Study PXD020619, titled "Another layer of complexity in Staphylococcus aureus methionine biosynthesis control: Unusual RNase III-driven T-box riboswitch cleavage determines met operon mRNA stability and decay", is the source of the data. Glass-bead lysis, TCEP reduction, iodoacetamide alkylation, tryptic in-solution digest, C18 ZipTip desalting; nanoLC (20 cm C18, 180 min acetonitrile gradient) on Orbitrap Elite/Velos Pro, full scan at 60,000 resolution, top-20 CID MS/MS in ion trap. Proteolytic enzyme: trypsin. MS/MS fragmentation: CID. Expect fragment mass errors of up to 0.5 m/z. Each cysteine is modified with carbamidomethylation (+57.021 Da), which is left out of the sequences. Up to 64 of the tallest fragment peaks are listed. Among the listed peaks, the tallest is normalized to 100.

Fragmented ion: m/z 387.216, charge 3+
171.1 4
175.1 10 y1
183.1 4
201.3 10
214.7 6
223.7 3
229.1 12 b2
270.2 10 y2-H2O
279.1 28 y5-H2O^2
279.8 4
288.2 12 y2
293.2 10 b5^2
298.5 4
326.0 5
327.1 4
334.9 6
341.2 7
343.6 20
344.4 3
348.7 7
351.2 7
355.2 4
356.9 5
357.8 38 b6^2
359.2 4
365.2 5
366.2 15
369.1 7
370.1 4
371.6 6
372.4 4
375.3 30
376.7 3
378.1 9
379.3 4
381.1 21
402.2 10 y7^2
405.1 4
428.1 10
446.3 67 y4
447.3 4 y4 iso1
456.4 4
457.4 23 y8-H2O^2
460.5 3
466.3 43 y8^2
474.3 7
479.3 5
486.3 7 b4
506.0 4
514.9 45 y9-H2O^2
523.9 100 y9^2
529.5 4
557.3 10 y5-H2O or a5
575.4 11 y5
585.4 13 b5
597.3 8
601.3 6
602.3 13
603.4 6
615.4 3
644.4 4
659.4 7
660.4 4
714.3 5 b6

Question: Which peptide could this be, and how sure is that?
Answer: LDKEVEGTIR [high]

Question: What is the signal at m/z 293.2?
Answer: The ion observed at m/z 293.2 is b5^2. It represents the first 5 residues (LDKEV), charge 2+.

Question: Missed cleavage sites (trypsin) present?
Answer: 1, on the C-terminal side of K3.

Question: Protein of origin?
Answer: Large ribosomal subunit protein bL9 (rplI, A6QD54), residues 133 to 142.

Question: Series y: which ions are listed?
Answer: y1, y2, y4, y5, y7, y8 and y9.